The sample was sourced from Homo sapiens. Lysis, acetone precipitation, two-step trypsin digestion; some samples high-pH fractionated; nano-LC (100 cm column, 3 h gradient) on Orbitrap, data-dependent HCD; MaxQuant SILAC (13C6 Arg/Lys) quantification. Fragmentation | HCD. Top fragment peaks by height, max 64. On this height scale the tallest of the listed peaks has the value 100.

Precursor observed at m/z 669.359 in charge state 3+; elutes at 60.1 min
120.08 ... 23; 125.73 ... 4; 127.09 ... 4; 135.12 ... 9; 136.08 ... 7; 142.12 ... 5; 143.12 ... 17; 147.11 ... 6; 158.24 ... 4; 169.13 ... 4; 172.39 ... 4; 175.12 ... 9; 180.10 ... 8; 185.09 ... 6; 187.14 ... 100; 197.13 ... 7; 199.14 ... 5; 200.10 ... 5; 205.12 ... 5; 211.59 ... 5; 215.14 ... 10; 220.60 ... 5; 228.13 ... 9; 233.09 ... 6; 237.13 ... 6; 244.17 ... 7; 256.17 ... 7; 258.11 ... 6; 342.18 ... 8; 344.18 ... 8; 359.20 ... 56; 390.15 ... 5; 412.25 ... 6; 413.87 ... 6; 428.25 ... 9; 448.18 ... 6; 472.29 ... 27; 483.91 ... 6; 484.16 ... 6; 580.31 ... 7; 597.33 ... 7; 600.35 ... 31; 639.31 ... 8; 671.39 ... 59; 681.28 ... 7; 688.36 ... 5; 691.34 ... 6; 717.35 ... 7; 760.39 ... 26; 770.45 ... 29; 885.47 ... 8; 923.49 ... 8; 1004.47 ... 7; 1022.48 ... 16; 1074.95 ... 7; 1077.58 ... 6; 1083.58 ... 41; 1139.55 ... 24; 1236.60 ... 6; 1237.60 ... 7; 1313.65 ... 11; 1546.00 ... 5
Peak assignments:
175.12 y1
180.10 y3^2+
185.09 int. PS
187.14 a2
197.13 b2-18
200.10 int. AQ
215.14 b2
228.13 y4-17^2+
237.13 int. VH
342.18 y3-17
344.18 b3
359.20 y3
472.29 y4
600.35 y5
671.39 y6
717.35 y13-17^2+
770.45 y7
885.47 y8
923.49 b8
1083.58 y10
1236.60 b11
1313.65 y12
First choice: TIELVHTEPTDVAQLPSR, very strong
Mods: none | Elemental formula: C87H144N24O30 | Calculated monoisotopic mass: 2005.0480 Da | Bond coverage: 11 of 17 | Organism: Homo sapiens | Order not shown by the fragments: T1-I2, L4-H6, T7-E8, P9-T10, P16-S17